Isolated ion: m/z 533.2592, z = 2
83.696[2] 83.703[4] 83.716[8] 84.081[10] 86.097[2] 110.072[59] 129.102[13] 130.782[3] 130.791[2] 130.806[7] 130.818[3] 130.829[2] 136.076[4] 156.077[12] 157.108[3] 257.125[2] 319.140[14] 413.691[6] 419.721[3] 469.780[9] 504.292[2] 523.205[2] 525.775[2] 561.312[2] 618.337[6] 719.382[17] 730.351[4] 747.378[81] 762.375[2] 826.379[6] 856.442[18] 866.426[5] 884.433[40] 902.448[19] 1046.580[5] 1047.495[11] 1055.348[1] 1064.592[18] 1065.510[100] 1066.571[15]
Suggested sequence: RIYAGGEHY
Confidence: 99%
Mods: none
Formula: C48H68N14O14
Calculated mass: 1064.5039 Da
Precursor mass error: -0.1 ppm
Intensity explained: 68%
Cleavages seen: 5 of 8
From protein: Zinc finger protein 195 (ZNF195, O14628)
Protein positions: 319-327
Organism: Homo sapiens
Measured neutral mass: 1064.504 Da
Residues the ladder does not order: R1-A4
Identified fragments: Imm-L/I 86.097, Imm-H 110.072, Imm-Y 136.076, y2 319.140, b4 504.292, b5 561.312, b6 618.337, a7 719.382, b7-NH3 730.351, b7 747.378, a8 856.442, b8-H2O 866.426, b8 884.433, prec 1065.510

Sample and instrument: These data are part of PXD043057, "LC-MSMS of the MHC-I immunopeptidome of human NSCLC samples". The origin of the sample is Homo sapiens. Conditions of this sample: material: lung tumor tissue; clinical group: non-small cell lung carcinoma; extract: MHC class I immunoprecipitation (W6/32), eluted peptides. Which protease was used? None; the peptides were measured undigested. The data come from orbitrap.